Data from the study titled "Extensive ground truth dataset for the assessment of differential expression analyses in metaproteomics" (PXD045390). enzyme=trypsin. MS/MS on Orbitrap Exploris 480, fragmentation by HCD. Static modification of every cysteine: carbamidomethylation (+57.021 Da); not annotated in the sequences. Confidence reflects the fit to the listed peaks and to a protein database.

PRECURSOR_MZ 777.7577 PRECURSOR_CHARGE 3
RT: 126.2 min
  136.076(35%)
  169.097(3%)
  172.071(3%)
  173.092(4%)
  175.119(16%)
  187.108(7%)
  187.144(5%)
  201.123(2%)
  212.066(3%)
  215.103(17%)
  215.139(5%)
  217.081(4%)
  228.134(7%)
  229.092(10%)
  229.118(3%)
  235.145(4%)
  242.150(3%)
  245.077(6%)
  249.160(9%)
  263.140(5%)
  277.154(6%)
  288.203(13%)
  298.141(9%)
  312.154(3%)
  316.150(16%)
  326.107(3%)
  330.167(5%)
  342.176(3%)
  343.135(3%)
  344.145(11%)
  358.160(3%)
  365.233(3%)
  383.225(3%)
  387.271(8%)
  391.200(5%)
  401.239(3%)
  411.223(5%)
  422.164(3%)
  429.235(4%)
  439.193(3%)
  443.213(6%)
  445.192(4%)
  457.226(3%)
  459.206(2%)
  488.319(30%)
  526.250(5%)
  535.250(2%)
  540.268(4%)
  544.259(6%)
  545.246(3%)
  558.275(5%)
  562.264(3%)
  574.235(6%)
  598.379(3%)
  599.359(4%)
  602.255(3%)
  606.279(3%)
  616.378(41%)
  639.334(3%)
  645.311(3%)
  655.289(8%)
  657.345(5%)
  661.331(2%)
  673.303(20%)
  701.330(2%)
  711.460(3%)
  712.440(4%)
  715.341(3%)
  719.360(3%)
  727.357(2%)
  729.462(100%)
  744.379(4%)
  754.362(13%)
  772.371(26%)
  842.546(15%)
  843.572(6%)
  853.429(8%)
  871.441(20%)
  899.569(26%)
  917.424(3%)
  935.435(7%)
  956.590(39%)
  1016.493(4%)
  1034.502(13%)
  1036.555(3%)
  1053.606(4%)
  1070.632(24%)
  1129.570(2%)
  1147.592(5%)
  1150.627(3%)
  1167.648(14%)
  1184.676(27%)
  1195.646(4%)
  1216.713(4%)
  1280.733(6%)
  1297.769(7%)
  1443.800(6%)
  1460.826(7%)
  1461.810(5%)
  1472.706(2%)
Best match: VDTLDEVVYLNNGGILQTVLR - 0.99
Elemental formula: C103H171N27O34
Calculated monoisotopic mass: 2330.2482 Da
Mass error: +1.3 ppm
Bonds covered: 19 of 20
Precursor neutral mass: 2330.251 Da
Order not fixed by the main ion series: V1-D2
Assigned peaks:
y1: 175.119
y2: 288.203
y3: 387.271
y4: 488.319
y5: 616.378
y6: 729.462
y6++: 365.233
y7: 842.546
y8: 899.569
y9: 956.590
y10: 1070.632
y11: 1184.676
y12: 1297.769
y13: 1460.826
b2: 215.103
b3: 316.150
b4: 429.235
b5: 544.259
b6: 673.303
b7: 772.371
b8: 871.441
b9: 1034.502
b10: 1147.592
y6-NH3: 712.440
y10-NH3: 1053.606
y11-NH3: 1167.648
y12-NH3: 1280.733
y13-NH3: 1443.800
b3-H2O: 298.141
b4-H2O: 411.223
b5-H2O: 526.250
b6-H2O: 655.289
b7-H2O: 754.362
b8-H2O: 853.429
b9-H2O: 1016.493
b10-H2O: 1129.570
a2: 187.108
a4: 401.239
a6: 645.311
a7: 744.379
NG internal: 172.071
TL-CO internal: 187.144
TV internal: 201.123
TL internal: 215.139
DT internal: 217.081
LN internal: 228.134
NN internal: 229.092
LD internal: 229.118
VY-CO internal: 235.145
LQ internal: 242.150
DE internal: 245.077
YL-CO internal: 249.160
VY internal: 263.140
YL internal: 277.154
DTL-H2O internal: 312.154
DTL internal: 330.167
LNN internal: 342.176
NNGG internal: 343.135
DEV internal: 344.145
LDE internal: 358.160
YLN internal: 391.200
DEVV internal: 443.213
DTLD internal: 445.192
LDEV internal: 457.226
TLDE internal: 459.206
immonium Y: 136.076